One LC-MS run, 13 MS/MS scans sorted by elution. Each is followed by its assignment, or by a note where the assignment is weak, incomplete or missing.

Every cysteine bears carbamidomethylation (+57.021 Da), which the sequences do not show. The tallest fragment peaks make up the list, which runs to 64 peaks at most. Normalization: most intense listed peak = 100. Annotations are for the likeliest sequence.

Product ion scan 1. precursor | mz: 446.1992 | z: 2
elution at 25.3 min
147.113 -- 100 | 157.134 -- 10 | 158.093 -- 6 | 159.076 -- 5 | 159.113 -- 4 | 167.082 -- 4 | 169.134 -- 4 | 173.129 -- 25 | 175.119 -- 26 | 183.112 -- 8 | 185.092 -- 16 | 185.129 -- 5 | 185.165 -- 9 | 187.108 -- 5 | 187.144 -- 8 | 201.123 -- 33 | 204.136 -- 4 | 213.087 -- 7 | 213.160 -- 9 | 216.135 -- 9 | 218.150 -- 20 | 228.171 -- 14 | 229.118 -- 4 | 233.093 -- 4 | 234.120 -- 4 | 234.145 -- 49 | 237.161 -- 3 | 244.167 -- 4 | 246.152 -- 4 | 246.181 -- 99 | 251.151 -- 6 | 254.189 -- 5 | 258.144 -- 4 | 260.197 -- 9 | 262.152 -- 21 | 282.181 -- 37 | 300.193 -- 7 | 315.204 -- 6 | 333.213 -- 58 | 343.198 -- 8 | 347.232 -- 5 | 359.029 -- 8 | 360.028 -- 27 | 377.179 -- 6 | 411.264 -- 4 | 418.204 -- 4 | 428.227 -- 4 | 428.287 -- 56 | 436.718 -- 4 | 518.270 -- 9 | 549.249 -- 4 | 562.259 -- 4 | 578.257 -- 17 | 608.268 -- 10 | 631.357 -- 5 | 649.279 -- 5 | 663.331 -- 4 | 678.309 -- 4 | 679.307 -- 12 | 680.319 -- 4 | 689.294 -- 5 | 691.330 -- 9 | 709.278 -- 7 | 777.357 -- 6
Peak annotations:
- 147.11: y1
- 608.27: y5
- 679.31: y6
- 213.09: b2
- 185.09: a2
Putative peptide: DPASDQMK
Assignment confidence: probable
Precursor mass error: +3.9 ppm
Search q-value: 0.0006
Neutral mass: 890.384 Da
Order not shown by the fragments: D1-P2, S4-M7

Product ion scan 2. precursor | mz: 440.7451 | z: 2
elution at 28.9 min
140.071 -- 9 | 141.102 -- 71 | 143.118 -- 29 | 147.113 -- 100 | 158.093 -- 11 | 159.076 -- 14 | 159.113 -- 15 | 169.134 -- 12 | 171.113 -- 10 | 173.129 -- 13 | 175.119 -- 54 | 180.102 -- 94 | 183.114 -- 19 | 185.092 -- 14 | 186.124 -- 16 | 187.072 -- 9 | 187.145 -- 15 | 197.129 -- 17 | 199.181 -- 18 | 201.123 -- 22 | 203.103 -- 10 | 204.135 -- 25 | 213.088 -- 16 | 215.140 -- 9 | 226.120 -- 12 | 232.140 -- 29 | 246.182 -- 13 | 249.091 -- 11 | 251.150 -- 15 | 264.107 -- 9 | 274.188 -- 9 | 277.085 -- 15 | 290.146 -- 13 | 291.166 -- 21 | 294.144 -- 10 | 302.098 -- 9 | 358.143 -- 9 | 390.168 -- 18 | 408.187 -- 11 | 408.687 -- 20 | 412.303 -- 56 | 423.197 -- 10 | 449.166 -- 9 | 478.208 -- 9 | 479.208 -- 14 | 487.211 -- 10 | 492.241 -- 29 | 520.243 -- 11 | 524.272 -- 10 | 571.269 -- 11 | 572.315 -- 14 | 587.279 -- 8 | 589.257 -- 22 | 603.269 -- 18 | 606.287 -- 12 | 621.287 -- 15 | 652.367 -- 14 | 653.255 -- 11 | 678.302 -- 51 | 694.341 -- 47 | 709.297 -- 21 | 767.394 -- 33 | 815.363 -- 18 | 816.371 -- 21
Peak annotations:
- 147.11: y1
- 246.18: y2
- 524.27: y4
- 652.37: y5
- 767.39: y6
- 201.12: a2
Putative peptide: LDKDYVK
Assignment confidence: probable
Precursor mass error: +6.2 ppm
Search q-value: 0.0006
Neutral mass: 879.476 Da
Order not shown by the fragments: D4-Y5

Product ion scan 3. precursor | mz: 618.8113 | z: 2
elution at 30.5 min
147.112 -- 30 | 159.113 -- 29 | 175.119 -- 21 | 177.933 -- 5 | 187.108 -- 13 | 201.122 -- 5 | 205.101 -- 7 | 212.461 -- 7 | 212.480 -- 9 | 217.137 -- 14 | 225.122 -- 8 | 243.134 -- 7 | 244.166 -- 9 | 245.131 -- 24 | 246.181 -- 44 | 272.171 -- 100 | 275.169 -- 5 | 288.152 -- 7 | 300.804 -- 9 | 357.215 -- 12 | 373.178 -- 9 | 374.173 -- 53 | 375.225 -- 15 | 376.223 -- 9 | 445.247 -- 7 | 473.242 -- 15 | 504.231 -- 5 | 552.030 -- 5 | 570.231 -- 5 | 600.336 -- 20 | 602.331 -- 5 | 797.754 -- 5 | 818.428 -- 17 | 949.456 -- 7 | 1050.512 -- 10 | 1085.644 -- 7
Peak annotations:
- 147.11: y1
- 244.17: y2
- 818.43: y7
- 949.46: y8
- 1050.51: y9
- 187.11: b2
- 288.15: b3
- 159.11: a2
Putative peptide: SVTMSETEKPK
Assignment confidence: confident
Precursor mass error: +1.0 ppm
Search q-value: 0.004
Neutral mass: 1235.608 Da
Order not shown by the fragments: S1-V2, S5-K9

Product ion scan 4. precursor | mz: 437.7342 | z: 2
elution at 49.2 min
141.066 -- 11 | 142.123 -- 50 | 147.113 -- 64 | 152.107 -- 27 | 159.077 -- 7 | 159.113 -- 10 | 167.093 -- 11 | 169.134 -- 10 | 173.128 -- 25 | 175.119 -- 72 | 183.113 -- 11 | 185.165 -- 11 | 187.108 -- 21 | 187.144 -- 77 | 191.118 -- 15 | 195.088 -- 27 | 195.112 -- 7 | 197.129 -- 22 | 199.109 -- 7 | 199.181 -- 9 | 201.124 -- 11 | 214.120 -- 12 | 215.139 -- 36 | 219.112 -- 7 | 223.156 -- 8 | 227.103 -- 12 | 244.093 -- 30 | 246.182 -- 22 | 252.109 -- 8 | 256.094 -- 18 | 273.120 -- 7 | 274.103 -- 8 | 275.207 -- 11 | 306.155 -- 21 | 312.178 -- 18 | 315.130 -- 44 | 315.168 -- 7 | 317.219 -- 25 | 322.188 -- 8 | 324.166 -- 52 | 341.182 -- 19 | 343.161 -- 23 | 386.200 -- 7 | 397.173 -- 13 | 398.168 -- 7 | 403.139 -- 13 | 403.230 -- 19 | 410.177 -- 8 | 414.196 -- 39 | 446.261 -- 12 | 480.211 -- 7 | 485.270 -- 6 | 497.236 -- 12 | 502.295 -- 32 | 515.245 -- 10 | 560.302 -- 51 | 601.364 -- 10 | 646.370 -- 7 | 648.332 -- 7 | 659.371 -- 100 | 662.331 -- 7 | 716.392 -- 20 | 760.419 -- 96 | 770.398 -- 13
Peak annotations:
- 175.12: y1
- 403.23: y3
- 502.30: y4
- 601.36: y5
- 716.39: y6
- 159.08: b2
- 274.10: b3
- 273.12: y2-NH3
- 386.20: y3-NH3
- 485.27: y4-NH3
- 141.07: b2-H2O
- 256.09: b3-H2O
Putative peptide: GTDVVLDR
Assignment confidence: confident
Precursor mass error: -2.0 ppm
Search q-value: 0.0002
Neutral mass: 873.454 Da
Order not shown by the fragments: G1-T2, L6-D7

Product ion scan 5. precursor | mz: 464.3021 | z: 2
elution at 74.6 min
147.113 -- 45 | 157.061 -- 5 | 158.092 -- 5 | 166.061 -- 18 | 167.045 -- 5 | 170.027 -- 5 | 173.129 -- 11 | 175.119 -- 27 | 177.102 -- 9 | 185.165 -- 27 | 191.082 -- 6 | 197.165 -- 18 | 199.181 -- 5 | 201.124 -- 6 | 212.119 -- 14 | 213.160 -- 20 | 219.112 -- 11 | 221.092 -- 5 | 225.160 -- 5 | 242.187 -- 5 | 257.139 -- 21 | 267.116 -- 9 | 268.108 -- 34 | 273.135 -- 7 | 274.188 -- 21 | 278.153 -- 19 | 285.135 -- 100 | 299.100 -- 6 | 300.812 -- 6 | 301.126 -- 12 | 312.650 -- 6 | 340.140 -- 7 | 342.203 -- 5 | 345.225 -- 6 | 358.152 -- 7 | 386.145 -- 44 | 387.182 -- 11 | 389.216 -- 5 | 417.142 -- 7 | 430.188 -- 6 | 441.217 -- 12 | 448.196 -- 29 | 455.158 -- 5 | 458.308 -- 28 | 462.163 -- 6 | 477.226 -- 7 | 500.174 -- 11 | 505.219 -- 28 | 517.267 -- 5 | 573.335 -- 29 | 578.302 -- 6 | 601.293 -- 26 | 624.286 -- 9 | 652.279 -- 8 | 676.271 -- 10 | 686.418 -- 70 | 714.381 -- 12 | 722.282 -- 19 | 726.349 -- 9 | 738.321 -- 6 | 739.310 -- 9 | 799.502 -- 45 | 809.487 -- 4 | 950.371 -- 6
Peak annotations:
- 175.12: y1
- 345.23: y3
- 458.31: y4
- 573.34: y5
- 686.42: y6
- 799.50: y7
- 242.19: b2
- 158.09: y1-NH3
- 225.16: b2-NH3
- 342.20: internal LLD
Putative peptide: KLLDIVAR
Assignment confidence: confident
Precursor mass error: -1.8 ppm
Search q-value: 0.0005
Neutral mass: 926.590 Da
Order not shown by the fragments: V6-A7

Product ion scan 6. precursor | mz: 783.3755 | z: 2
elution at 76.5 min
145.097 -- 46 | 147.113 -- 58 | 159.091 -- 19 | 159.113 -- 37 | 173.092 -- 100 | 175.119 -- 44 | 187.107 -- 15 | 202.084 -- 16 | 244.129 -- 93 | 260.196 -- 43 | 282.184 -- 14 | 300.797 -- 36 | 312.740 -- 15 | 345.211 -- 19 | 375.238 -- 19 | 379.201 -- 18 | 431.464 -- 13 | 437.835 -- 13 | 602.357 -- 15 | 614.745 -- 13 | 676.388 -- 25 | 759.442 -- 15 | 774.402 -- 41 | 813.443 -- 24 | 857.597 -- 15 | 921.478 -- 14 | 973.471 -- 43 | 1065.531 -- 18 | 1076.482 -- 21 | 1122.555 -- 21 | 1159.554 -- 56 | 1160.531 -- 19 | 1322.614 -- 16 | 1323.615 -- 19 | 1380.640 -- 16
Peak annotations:
- 147.11: y1
- 260.20: y2
- 676.39: y6
- 813.44: y7
- 973.47: y8
- 1159.55: y9
- 1322.61: y10
- 173.09: b2
- 244.13: b3
- 145.10: a2
- 159.11: internal SV-CO
- 187.11: internal SV
- 159.09: imm(W)
- 1323.62: y10+i
Putative peptide: TAAYWCHSVTELK
Assignment confidence: confident
Precursor mass error: +1.3 ppm
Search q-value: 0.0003
Neutral mass: 1564.736 Da
Order not shown by the fragments: T1-A2, S8-E11

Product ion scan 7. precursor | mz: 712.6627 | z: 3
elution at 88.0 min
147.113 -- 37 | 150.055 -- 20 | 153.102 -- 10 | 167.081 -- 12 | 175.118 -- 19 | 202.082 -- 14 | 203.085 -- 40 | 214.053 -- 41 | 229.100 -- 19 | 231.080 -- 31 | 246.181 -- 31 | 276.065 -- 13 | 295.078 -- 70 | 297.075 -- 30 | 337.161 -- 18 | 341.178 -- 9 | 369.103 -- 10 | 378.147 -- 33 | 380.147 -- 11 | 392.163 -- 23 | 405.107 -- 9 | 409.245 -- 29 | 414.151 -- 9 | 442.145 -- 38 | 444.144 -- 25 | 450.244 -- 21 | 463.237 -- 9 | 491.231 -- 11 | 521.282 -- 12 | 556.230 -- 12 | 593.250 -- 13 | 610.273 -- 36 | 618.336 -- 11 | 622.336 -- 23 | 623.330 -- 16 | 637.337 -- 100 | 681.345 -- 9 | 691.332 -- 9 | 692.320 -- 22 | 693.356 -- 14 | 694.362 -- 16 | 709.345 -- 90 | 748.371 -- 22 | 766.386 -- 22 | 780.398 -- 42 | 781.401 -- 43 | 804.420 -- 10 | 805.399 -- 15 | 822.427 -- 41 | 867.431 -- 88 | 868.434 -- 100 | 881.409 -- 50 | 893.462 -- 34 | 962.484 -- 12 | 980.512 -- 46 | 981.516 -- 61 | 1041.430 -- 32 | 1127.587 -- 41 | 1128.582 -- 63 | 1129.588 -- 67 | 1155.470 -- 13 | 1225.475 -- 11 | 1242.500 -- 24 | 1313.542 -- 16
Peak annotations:
- 147.11: y1
- 246.18: y2
- 409.25: y3
- 637.34: y5
- 766.39: y6
- 881.41: y7
- 1041.43: y8
- 1155.47: y9
- 1242.50: y10
- 1313.54: y11
- 337.16: b3
- 450.24: b4
- 610.27: b5
- 709.35: b6
- 822.43: b7
- 893.46: b8
- 980.51: b9
- 748.37: y6-H2O
- 1225.48: y10-NH3
- 593.25: b5-NH3
- 691.33: b6-H2O
- 692.32: b6-NH3
- 804.42: b7-H2O
- 805.40: b7-NH3
- 962.48: b9-H2O
- 681.35: a6
- 202.08: internal SN
- 229.10: internal PM
- 276.07: internal CD
- 392.16: internal PMY
- 405.11: internal CDE
- 491.23: internal PMYV
- 981.52: b9+i
Putative peptide: QAHLCVLASNCDEPMYVK isolated at M+1
Assignment confidence: probable
Neutral mass: 2134.966 Da (M+1 peak)
Order not shown by the fragments: Q1-H3, P14-M15
Likely co-fragmented peptide: M[Oxidation]M[Oxidation]FLSSATAFQR (2+), giving y1 175.12, b2 295.08, b3 442.15, y4 521.28, y7 780.40, y8 867.43, y10 1127.59

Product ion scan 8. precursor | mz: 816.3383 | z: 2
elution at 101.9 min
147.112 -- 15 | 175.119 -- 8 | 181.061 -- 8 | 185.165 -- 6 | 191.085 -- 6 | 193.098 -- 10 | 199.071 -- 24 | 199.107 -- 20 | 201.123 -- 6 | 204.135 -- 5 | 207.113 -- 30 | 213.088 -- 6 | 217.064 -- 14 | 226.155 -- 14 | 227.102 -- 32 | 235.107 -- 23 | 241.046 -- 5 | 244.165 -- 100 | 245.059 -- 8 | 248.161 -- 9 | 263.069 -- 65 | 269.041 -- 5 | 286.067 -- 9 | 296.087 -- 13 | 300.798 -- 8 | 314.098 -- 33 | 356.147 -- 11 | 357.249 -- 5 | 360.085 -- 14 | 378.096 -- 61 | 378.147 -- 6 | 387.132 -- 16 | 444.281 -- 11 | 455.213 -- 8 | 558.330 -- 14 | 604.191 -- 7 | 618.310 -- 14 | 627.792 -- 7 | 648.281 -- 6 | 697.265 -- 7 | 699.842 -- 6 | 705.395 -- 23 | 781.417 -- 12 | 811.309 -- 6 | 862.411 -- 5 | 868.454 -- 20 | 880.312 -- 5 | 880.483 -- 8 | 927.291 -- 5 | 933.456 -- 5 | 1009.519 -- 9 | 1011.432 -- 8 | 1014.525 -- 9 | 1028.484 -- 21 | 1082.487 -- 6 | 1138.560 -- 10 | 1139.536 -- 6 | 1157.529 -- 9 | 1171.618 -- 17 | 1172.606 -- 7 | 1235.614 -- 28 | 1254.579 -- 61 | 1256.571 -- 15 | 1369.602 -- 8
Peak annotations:
- 147.11: y1
- 244.17: y2
- 357.25: y3
- 444.28: y4
- 705.40: y6
- 868.45: y7
- 1028.48: y8
- 1157.53: y9
- 1254.58: y10
- 627.79: y10^2
- 1369.60: y11
- 263.07: b2
- 378.10: b3
- 604.19: b5
- 927.29: b7
- 226.16: y2-H2O
- 199.07: b2-CH4SO
- 245.06: b2-H2O
- 314.10: b3-CH4SO
- 360.09: b3-H2O
- 199.11: internal PE-CO
- 201.12: internal SL
- 213.09: internal DP
- 227.10: internal PE
- 387.13: internal PEC
- 697.27: internal PECYF
- 811.31: internal PECYFN
Putative peptide: M[Oxidation]DDPECYFNSLPK
Assignment confidence: confident
Precursor mass error: -1.4 ppm
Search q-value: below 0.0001
Neutral mass: 1630.662 Da
Order not shown by the fragments: M1-D2, F8-N9
Likely co-fragmented peptide: SFYPEEVSSM[Oxidation]VLTK (2+), giving b2 235.11, y2 248.16, y8 880.48, y9 1009.52, y10 1138.56, y11 1235.61

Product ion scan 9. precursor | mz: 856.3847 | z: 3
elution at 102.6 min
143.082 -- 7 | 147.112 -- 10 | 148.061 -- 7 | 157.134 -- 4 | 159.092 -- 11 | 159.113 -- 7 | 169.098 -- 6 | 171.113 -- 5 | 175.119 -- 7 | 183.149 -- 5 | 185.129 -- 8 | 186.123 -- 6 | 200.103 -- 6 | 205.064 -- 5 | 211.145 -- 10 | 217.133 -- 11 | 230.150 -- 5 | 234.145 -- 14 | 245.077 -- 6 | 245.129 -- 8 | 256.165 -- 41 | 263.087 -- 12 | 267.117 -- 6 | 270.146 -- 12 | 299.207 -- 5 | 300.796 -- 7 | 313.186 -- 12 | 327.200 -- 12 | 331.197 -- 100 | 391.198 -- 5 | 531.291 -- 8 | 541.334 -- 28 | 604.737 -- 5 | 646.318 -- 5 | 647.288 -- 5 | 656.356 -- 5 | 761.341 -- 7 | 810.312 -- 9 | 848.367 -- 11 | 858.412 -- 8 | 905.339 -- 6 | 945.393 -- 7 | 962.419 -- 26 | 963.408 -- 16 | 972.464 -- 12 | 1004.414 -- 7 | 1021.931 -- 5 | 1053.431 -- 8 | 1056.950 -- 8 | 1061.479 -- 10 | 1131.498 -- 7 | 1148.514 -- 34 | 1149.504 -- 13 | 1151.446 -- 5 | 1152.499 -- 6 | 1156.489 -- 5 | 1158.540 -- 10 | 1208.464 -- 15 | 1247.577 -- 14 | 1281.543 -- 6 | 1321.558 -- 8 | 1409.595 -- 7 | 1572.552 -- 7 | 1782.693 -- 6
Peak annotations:
- 175.12: y1
- 531.29: y4
- 646.32: y5
- 761.34: y6
- 848.37: y7
- 962.42: y8
- 1061.48: y9
- 1148.51: y10
- 1247.58: y11
- 945.39: y8-NH3
- 1131.50: y10-NH3
- 267.12: a2
Putative peptide: YMNGHSDVVM[Oxidation]GLVSVNSDDLNER
Assignment confidence: possible
Close rivals: YM[Oxidation]NGHSDVVMGLVSVNSDDLNER, unlikely
Neutral mass: 2566.132 Da

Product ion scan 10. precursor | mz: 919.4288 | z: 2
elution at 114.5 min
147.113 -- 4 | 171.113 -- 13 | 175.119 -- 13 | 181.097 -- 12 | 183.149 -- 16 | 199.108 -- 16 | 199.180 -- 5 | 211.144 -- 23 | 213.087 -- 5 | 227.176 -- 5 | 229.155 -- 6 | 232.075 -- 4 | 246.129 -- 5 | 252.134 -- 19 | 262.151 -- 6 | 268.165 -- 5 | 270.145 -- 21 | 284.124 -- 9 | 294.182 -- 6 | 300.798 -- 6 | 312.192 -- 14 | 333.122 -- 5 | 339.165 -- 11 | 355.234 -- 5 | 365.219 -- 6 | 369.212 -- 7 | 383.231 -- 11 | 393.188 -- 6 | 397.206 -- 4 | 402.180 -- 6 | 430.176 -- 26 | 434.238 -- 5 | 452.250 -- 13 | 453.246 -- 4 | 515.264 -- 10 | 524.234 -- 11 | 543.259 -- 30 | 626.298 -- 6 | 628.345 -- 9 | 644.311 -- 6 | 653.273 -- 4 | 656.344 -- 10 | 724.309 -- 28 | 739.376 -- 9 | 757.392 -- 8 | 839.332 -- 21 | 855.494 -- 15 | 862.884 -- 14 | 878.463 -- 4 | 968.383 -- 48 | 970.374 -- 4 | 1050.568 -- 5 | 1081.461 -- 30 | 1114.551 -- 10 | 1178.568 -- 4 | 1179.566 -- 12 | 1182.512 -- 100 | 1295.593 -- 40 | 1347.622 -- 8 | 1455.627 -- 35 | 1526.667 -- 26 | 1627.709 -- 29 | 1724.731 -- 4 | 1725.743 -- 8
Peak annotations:
- 175.12: y1
- 262.15: y2
- 393.19: y3
- 524.23: y4
- 653.27: y5
- 724.31: y6
- 839.33: y7
- 968.38: y8
- 1081.46: y9
- 1182.51: y10
- 1295.59: y11
- 1455.63: y12
- 1526.67: y13
- 1627.71: y14
- 862.88: y15^2
- 211.14: b2
- 312.19: b3
- 383.23: b4
- 543.26: b5
- 656.34: b6
- 757.39: b7
- 1114.55: b10
- 294.18: b3-H2O
- 365.22: b4-H2O
- 739.38: b7-H2O
- 183.15: a2
- 355.23: a4
- 515.26: a5
- 628.35: a6
- 171.11: internal PT-CO
- 181.10: internal PT-H2O
- 199.11: internal PT
- 232.08: internal AC
- 252.13: internal PTA-H2O
- 270.15: internal PTA
- 333.12: internal TAC
- 430.18: internal PTAC
- 644.31: internal PTACIT
Putative peptide: IPTACITIEDAEMMSR
Assignment confidence: confident
Precursor mass error: +0.6 ppm
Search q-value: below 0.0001
Neutral mass: 1836.843 Da
Order not shown by the fragments: none

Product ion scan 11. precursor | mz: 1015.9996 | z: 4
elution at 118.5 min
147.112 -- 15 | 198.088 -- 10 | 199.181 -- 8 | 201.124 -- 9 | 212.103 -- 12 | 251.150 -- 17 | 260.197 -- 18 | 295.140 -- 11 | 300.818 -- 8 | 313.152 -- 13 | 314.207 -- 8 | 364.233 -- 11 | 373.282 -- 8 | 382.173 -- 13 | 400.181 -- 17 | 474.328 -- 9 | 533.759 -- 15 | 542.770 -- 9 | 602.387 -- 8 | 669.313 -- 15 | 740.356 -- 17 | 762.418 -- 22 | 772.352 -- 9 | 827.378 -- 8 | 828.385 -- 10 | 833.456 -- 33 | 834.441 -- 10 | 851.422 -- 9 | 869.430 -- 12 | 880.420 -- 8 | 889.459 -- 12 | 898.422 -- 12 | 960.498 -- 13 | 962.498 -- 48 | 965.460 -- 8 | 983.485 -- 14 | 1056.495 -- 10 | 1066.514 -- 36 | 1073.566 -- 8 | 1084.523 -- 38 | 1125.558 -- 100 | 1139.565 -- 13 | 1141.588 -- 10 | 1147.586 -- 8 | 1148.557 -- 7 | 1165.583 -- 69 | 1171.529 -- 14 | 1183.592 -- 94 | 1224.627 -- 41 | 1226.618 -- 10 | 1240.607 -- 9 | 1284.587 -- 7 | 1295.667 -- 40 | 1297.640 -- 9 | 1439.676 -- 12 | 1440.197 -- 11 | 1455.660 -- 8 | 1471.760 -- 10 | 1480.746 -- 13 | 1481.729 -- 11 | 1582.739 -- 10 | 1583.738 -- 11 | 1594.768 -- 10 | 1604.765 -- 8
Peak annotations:
- 147.11: y1
- 260.20: y2
- 373.28: y3
- 474.33: y4
- 602.39: y5
- 762.42: y6
- 833.46: y7
- 962.50: y8
- 1125.56: y9
- 1224.63: y10
- 1295.67: y11
- 1480.75: y13
- 1594.77: y14
- 1439.68: y28^2
- 251.15: b2
- 364.23: b3
- 869.43: b8
- 983.49: b9
- 1084.52: b10
- 542.77: b10^2
- 1183.59: b11
- 851.42: b8-H2O
- 965.46: b9-H2O
- 1066.51: b10-H2O
- 533.76: b10-H2O^2
- 1165.58: b11-H2O
- 201.12: internal IS
- 212.10: internal PN
- 295.14: internal PNT-H2O
- 313.15: internal PNT
- 400.18: internal PNTS
Putative peptide: IHISETSTNTVPNTSPTAASASADLNGQAVYEACQTILK
Assignment confidence: confident
Precursor mass error: -0.1 ppm
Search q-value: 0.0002
Neutral mass: 4059.969 Da
Order not shown by the fragments: I1-H2, S4-T8, P12-L25, G27-Q28

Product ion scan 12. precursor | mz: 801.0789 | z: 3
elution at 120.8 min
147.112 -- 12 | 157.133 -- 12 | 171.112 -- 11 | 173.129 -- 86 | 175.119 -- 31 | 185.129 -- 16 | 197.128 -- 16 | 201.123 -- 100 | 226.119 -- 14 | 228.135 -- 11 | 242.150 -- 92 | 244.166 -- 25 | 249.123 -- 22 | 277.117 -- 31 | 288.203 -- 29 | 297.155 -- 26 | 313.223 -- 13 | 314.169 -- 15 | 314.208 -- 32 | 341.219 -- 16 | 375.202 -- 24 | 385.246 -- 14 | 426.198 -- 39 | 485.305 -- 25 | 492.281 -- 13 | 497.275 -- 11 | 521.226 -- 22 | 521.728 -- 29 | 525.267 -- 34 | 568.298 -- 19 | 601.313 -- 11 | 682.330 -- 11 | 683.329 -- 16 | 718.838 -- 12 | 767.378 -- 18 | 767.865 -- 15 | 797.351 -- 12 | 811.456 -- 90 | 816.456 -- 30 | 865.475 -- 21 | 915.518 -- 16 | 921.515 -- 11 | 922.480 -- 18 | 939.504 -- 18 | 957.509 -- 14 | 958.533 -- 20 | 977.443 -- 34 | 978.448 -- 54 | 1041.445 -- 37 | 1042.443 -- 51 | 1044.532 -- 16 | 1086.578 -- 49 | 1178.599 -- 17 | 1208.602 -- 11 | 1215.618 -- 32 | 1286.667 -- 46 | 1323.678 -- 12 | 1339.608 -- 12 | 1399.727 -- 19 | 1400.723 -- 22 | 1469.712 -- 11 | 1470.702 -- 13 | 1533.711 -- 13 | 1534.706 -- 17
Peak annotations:
- 175.12: y1
- 288.20: y2
- 816.46: y7
- 915.52: y8
- 1208.60: b11-H2O
Putative peptide: LYHIQGIEGQSMEVSNIVDIR
Assignment confidence: possible
Neutral mass: 2400.215 Da
Likely co-fragmented peptide: GAIVPAQEVPPPTVPM[Oxidation]DYSWAR (3+), giving b3 242.15, b4 341.22, y5 682.33, b9 865.48, y8 1041.45

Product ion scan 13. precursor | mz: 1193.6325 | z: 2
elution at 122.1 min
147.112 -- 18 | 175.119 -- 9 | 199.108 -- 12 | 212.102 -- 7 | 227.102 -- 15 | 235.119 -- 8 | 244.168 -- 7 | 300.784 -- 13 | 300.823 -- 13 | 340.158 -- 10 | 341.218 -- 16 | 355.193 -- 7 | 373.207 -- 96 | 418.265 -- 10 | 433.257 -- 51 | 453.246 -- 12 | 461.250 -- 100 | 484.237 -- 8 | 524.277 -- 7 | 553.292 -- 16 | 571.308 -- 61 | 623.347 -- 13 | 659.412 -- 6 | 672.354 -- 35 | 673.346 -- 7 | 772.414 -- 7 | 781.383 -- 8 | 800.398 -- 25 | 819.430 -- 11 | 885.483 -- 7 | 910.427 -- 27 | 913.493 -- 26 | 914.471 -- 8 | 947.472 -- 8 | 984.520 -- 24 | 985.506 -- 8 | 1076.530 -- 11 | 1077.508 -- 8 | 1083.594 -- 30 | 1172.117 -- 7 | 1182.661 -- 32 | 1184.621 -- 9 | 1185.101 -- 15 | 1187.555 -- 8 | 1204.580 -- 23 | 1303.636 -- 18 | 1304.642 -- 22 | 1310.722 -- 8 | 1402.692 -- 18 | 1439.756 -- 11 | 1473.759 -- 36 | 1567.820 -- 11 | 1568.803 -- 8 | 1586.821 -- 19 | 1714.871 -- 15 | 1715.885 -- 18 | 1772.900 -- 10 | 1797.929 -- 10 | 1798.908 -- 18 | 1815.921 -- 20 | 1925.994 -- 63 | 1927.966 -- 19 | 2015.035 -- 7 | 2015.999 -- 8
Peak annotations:
- 147.11: y1
- 373.21: y3
- 571.31: y5
- 819.43: y7
- 947.47: y8
- 1076.53: y9
- 1204.58: y10
- 1303.64: y11
- 1473.76: y13
- 1586.82: y14
- 1925.99: y17
- 461.25: b4
- 672.35: b6
- 800.40: b7
- 913.49: b8
- 984.52: b9
- 1083.59: b10
- 1182.66: b11
- 1310.72: b12
- 1439.76: b13
- 1567.82: b14
- 1714.87: b15
- 1815.92: b16
- 355.19: y3-H2O
- 553.29: y5-H2O
- 1187.56: y10-NH3
- 1568.80: y14-H2O
- 1797.93: b16-H2O
- 1798.91: b16-NH3
- 433.26: a4
- 772.41: a7
- 1184.62: p-H2O^2
- 1185.10: p-NH3^2
- 199.11: internal TP
- 212.10: internal PN
- 227.10: internal PE
- 235.12: internal HP
- 340.16: internal PNQ
- 453.25: internal PNQI
- 623.35: internal PNQIAV
- 1304.64: y11+i
- 1715.89: b15+i
Putative peptide: [Gln->pyro-Glu]-QVIHPNQIAVVQEQFTPTPEK
Assignment confidence: probable
Precursor mass error: +7.4 ppm
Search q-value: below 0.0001
Neutral mass: 2385.250 Da
Order not shown by the fragments: Q1-H4, P5-N6, P17-T18, P19-E20

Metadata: Source organism: Rattus norvegicus. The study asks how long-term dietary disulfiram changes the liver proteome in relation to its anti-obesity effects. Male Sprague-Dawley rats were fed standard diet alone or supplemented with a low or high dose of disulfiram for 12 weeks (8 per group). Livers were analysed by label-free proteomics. Experimental condition: strain: Sprague-Dawley; material: liver; treatment: none (standard diet alone); dose: 0 mg/kg body weight; medium: standard diet; time: 12 weeks. Cleavage enzyme: trypsin. Fragmentation was carried out by HCD, with Q Exactive as the instrument.